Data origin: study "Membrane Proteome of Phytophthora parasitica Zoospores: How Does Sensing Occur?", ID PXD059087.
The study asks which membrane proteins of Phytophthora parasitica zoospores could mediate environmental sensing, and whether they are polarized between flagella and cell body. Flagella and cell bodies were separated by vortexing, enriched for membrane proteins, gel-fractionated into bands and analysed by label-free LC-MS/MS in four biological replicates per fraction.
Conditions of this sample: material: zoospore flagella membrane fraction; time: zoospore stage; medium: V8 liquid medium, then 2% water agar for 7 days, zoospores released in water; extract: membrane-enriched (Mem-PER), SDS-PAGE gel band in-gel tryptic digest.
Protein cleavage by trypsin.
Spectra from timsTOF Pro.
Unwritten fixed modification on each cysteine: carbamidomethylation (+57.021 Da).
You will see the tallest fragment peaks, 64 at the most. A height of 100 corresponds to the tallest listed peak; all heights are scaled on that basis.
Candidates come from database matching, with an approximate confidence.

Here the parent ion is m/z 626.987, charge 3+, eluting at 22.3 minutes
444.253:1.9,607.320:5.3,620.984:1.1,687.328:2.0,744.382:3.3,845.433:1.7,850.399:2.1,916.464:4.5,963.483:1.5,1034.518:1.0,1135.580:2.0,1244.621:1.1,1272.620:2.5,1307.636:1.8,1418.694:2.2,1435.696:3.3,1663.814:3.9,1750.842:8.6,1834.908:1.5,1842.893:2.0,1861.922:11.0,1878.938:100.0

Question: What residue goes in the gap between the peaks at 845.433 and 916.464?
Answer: A gap of 71.031 fits alanine (A), residue mass 71.037.

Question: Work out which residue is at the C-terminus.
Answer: R, that is, arginine.

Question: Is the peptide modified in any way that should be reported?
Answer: Nope.

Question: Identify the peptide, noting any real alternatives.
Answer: KSDLQDYIATHYTAPR, secure

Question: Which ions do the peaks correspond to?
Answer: b4 at 444.253 | y5 at 607.320 | prec-H2O^3 at 620.984 | b6 at 687.328 | y6 at 744.382 | y7 at 845.433 | b7 at 850.399 | y8 at 916.464 | b8 at 963.483 | b9 at 1034.518 | b10 at 1135.580 | b11 at 1272.620 | y11 at 1307.636 | y12-NH3 at 1418.694 | b12 at 1435.696 | y14 at 1663.814 | y15 at 1750.842 | prec at 1878.938